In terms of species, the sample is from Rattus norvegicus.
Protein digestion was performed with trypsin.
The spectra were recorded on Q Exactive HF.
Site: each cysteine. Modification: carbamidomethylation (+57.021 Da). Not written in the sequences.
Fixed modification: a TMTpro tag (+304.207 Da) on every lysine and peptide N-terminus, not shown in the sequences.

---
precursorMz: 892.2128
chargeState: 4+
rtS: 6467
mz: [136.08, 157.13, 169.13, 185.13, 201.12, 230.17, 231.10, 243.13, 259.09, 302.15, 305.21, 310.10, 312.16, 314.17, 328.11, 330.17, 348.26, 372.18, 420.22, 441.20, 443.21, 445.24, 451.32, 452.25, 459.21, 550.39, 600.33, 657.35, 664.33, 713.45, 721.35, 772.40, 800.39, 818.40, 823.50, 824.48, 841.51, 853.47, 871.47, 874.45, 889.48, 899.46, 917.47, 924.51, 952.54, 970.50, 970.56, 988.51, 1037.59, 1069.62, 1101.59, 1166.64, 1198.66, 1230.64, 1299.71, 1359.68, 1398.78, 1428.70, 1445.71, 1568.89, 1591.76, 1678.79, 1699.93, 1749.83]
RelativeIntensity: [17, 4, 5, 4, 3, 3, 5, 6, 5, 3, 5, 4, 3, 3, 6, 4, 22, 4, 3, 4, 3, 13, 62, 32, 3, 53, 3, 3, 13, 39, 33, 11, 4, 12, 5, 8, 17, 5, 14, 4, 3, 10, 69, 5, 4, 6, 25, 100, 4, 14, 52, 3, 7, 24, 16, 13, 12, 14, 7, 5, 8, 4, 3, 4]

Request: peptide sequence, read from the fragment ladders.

The 4+ precursor ion, m/z 892.2128, has neutral mass 3564.822 Da.

Reading from the C-terminal end, the y series starts at water plus a proton (19.018):
y1 451.32: +432.30 = K(+304.21)
y2 550.39: +99.07 = V
y3 713.45: +163.06 = Y
y4 841.51: +128.06 = Q
y5 970.56: +129.05 = E
y6 1069.62: +99.06 = V
y7 1198.66: +129.04 = E
y8 1299.71: +101.05 = T
y9 1398.78: +99.07 = V
y11 1568.89: +170.11 = possibly A + V, or G + L/I
y12 1699.93: +131.04 = M
Mass difference, last y ion to MH+: 1865.90 = a gap, left open

b series read N-terminus first; origin at a proton (1.007):
b1 452.25: +451.24 = M(+15.99) with the terminal +304.21
b3 664.33: +212.08 = possibly D + P
b4 721.35: +57.02 = G
b5 818.40: +97.05 = P
b6 917.47: +99.07 = V
b7 988.51: +71.04 = A
b8 1101.59: +113.08 = L/I
b9 1230.64: +129.05 = E
b10 1359.68: +129.04 = E

b 1359.68 plus y 1699.93 differs from the neutral mass plus two protons by 507.23 = a gap, left open

These singly charged ions give only part of the sequence: M[Oxidation]{212.08}GPVALEE{507.23}M{170.11}VTEVEQYVK. Any L could be I.

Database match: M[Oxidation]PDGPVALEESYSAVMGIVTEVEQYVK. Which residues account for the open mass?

212.08 Da is PD, whose residues add up to 212.080.
507.23 Da is SYSAV, whose residues add up to 507.233.
170.11 Da is GI, whose residues add up to 170.106.
The peptide's calculated mass is 3564.823 Da.

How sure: 99%
Assignments: 988.51 -> b7; 917.47 -> b6; 451.32 -> y1; 550.39 -> y2; 1101.59 -> b8; 713.45 -> y3; 721.35 -> b4; 452.25 -> b1; 970.56 -> y5; 1230.64 -> b9; 136.08 -> Y immonium; 841.51 -> y4; 1299.71 -> y8; 1069.62 -> y6; 1428.70 -> b11-H2O; 1359.68 -> b10; 664.33 -> b3; 818.40 -> b5; 1398.78 -> y9; 899.46 -> b6-H2O; 824.48 -> y4-NH3; 1591.76 -> b12-H2O; 1198.66 -> y7; 970.50 -> b7-H2O; 243.13 -> internal-LE; 924.51 -> b7-CH4SO; 259.09 -> internal-EE; 853.47 -> b6-CH4SO; 823.50 -> y4-H2O; 231.10 -> internal-TE; 305.21 -> intact tag; 1568.89 -> y11; 330.17 -> internal-VTE; 1749.83 -> b14-H2O; 952.54 -> y5-H2O; 1678.79 -> b13-H2O; 185.13 -> internal-AL; 372.18 -> internal-LEE; 800.39 -> b5-H2O; 1037.59 -> b8-CH4SO; 157.13 -> internal-AL-CO; 314.17 -> internal-ALE; 657.35 -> b4-CH4SO; 1166.64 -> b9-CH4SO; 600.33 -> b3-CH4SO; 201.12 -> internal-VT; 889.48 -> a6; 443.21 -> internal-ALEE; 1699.93 -> y12; 302.15 -> internal-AVM; 459.21 -> internal-LEES; 312.16 -> internal-VTE-H2O